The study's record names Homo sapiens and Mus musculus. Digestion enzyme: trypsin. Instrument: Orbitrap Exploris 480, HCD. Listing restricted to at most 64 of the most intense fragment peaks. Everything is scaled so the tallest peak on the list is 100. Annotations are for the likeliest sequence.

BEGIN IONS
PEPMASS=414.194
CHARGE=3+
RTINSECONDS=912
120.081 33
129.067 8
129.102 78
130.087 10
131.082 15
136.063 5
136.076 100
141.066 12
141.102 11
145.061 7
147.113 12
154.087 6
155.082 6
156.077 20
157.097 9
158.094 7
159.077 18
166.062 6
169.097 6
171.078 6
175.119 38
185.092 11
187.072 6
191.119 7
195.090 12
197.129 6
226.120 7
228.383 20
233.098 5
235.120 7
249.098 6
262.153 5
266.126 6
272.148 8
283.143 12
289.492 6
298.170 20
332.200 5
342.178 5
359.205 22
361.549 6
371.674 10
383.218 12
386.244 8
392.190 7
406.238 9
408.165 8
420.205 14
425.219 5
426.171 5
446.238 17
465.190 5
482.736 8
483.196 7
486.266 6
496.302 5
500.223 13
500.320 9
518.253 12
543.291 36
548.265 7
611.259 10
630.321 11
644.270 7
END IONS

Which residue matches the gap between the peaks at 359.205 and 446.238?
Gap: 87.033 | Match: serine (S) | Residue mass: 87.032

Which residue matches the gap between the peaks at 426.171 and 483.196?
The residue matching the gap of 57.025 is glycine (G), residue mass 57.021.

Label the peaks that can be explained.
y1-17 (158.094); y1 (175.119); b2 (195.090); b6-18^2 (233.098); y2 (262.153); y5^2 (272.148); y3-17 (342.178); y3 (359.205); b5-18 (408.165); b5 (426.171); y4 (446.238); b6-18 (465.190); b6 (483.196); y5 (543.291); b7 (611.259); y6 (630.321)

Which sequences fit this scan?
HGSGSGQSPSPSR - high, 99%

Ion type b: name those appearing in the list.
b2, b5, b6 and b7.

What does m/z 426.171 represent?
The peak at m/z 426.171 belongs to b5, i.e. the first 5 residues (HGSGS), charge 1+.

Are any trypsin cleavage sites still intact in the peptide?
Missed sites: 0.

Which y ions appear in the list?
y1, y2, y3, y4, y5 and y6.